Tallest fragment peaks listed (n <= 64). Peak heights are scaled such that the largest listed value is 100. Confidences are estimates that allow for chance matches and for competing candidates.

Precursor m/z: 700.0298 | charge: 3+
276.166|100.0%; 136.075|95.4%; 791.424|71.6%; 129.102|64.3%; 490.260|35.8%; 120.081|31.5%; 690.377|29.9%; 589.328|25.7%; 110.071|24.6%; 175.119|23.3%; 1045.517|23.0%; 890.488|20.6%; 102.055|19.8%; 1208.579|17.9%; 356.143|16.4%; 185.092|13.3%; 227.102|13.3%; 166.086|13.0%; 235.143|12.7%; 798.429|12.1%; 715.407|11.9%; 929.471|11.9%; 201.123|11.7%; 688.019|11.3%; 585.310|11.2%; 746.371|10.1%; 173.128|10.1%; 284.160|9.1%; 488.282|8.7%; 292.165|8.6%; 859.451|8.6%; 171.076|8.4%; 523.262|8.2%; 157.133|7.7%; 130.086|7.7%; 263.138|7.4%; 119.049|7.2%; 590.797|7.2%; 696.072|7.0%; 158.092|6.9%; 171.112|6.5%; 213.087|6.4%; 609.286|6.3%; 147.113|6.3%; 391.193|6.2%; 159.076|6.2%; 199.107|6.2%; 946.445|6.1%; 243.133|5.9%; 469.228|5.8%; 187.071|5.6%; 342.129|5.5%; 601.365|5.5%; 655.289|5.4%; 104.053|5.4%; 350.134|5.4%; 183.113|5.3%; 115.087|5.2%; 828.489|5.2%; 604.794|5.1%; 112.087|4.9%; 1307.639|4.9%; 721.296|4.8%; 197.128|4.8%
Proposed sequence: VYKPEEIGEYVTTVVDTR
Confidence: 99%
Chemical formula: C94H148N22O32
Calculated mass: 2097.0630 Da
Intensity explained: 67%
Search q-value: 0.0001
Annotated peaks:
276.166|100.0% <y2>; 136.075|95.4% <Imm-Y>; 791.424|71.6% <y7>; 129.102|64.3% <?>; 490.260|35.8% <y4>; 120.081|31.5% <?>; 690.377|29.9% <y6>; 589.328|25.7% <y5>; 110.071|24.6% <?>; 175.119|23.3% <y1>; 1045.517|23.0% <b9>; 890.488|20.6% <y8>; 102.055|19.8% <Imm-E>; 1208.579|17.9% <b10>; 356.143|16.4% <PEE internal>; 185.092|13.3% <?>; 227.102|13.3% <PE internal>; 166.086|13.0% <?>; 235.143|12.7% <a2>; 798.429|12.1% <?>; 715.407|11.9% <?>; 929.471|11.9% <?>; 201.123|11.7% <VT internal>; 688.019|11.3% <?>; 585.310|11.2% <?>; 746.371|10.1% <b6>; 173.128|10.1% <VT-CO internal>; 284.160|9.1% <?>; 488.282|8.7% <b4>; 292.165|8.6% <YK internal>; 859.451|8.6% <b7>; 171.076|8.4% <?>; 523.262|8.2% <b9++>; 157.133|7.7% <?>; 130.086|7.7% <?>; 263.138|7.4% <b2>; 119.049|7.2% <?>; 590.797|7.2% <?>; 696.072|7.0% <?>; 158.092|6.9% <y1-NH3>; 171.112|6.5% <IG internal>; 213.087|6.4% <?>; 609.286|6.3% <?>; 147.113|6.3% <?>; 391.193|6.2% <y3>; 159.076|6.2% <GE-CO internal>; 199.107|6.2% <PE-CO internal>; 946.445|6.1% <?>; 243.133|5.9% <EI internal>; 469.228|5.8% <PEEI internal>; 187.071|5.6% <GE internal>; 342.129|5.5% <?>; 601.365|5.5% <?>; 655.289|5.4% <PEEIGE internal>; 104.053|5.4% <?>; 350.134|5.4% <GEY internal>; 183.113|5.3% <VT-H2O internal>; 115.087|5.2% <?>; 828.489|5.2% <?>; 604.794|5.1% <b10++>; 112.087|4.9% <Imm-R-NH3>; 1307.639|4.9% <b11>; 721.296|4.8% <?>; 197.128|4.8% <?>

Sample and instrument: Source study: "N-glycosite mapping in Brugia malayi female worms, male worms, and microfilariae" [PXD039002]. The sample was obtained from Brugia malayi. Experimental condition: material: whole worms; time: adult male; treatment: PNGase F deglycosylation in 18O water; extract: total tryptic peptides (no enrichment). Digested with trypsin. Spectra were acquired on Q Exactive.